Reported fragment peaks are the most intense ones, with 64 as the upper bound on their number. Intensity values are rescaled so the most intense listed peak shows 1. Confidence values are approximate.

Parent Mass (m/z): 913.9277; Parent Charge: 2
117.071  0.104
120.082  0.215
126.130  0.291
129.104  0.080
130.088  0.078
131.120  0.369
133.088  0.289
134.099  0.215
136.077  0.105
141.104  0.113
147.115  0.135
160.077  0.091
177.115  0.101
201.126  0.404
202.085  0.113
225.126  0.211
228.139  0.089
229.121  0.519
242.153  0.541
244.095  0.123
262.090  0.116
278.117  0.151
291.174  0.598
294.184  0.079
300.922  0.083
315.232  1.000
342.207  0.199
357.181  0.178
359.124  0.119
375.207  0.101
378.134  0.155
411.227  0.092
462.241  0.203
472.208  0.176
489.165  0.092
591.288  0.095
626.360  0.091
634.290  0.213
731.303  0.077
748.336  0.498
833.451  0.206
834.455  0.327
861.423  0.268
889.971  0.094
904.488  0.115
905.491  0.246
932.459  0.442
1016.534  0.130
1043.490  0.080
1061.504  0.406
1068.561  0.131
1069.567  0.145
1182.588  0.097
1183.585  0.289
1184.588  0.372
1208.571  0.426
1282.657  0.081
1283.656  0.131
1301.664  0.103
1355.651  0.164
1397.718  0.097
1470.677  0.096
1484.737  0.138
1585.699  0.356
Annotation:
147.12 y1 +K
462.24 y3 +WE
634.29 y5 +GD
748.34 y6 +N
861.42 y7 +I
932.46 y8 +A
1061.50 y9 +E
1208.57 y10 +F
1355.65 y11 +F
1470.68 y12 +D
1585.70 y13 +D
242.15 b2 +LQ
357.18 b3 +D
472.21 b4 +D
129.10 y1-H2O
130.09 y1-NH3
731.30 y6-NH3
1043.49 y9-H2O
225.13 b2-NH3
359.12 internal QDD
378.13 internal DDF
120.08 immonium F
Best match: LQDDFFEAINGDWEK (confident, 99%)
Theoretical neutral mass: 1825.8159 Da; Error: +13.7 ppm; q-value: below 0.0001
Probable second peptide in the scan: DILSNVDYAPIEAEFK [z=2] - b2 229.12, y2 294.18, b3 342.21, y7 833.45, y8 904.49, y10 1182.59

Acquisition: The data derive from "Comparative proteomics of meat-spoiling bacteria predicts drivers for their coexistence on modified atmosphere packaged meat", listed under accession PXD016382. Conditions of this sample: material: bacterial cells; medium: meat simulation medium; time: exponential growth phase. For digestion, trypsin was used. MS2 spectra: HCD, acquired on Q Exactive HF-X.